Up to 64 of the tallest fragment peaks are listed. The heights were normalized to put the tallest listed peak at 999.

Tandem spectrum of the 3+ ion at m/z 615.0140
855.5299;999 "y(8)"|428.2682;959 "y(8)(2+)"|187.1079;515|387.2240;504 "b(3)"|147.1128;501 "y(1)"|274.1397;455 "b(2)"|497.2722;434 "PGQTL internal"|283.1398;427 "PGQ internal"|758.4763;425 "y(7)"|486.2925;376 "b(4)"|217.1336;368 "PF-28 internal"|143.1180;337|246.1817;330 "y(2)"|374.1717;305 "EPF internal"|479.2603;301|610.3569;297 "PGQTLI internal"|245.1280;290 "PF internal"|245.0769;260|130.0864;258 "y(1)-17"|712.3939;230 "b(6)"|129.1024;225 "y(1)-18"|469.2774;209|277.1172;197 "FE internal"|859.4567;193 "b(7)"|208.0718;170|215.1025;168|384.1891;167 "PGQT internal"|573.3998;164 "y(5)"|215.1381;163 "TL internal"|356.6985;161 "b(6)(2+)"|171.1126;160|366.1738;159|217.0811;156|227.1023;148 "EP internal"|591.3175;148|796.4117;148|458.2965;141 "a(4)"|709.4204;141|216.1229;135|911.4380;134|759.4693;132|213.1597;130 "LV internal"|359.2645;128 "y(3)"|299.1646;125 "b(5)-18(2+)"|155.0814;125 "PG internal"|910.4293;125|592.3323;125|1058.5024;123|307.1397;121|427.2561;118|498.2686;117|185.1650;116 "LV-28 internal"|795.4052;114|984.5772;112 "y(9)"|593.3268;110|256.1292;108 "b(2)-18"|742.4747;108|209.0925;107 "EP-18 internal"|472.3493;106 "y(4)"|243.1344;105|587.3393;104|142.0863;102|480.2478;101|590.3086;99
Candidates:
1) SK[Carboxymethyl]LVEPFEPGQTLIVK: leaning, 70%
Neutral mass: 1842.020 Da

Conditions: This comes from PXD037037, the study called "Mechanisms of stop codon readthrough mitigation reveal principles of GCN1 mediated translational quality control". Species listed for the study: Caenorhabditis elegans and Homo sapiens. Proteins were proteolysed with trypsin. Instrument: Q Exactive HF; fragmentation: HCD.